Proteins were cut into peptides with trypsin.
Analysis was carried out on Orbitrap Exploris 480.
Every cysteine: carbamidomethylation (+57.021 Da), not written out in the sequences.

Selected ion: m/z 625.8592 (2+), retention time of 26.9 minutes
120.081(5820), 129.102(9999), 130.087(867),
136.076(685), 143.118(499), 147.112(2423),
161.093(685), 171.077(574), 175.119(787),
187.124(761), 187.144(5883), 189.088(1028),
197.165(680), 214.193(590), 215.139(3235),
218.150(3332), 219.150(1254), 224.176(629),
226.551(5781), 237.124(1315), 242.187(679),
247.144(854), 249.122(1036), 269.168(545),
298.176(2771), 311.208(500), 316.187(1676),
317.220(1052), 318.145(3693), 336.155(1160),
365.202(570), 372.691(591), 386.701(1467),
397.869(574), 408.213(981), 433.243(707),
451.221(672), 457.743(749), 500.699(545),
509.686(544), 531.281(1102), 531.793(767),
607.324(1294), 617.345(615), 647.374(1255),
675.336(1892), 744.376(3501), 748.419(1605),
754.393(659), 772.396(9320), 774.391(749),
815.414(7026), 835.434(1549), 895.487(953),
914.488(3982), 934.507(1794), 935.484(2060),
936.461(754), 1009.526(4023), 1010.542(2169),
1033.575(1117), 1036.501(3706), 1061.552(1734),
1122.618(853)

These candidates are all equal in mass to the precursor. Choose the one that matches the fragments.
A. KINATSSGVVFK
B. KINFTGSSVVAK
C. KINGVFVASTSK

Pick B, KINFTGSSVVAK. The counts of b and y ions that match are 5 for A, 12 for B and 5 for C.

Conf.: near certain, 99%
Annotation: y1 147.11; y2 218.15; y3 317.22; y7 647.37; y8 748.42; y9 895.49; y10 1009.53; y11 1122.62; b2 242.19; b8 835.43; b9 934.51; b10 1033.58; y1-H2O 129.10; y1-NH3 130.09; b2-H2O 224.18; a2 214.19; parent-NH3 2+ 617.35; Imm-F 120.08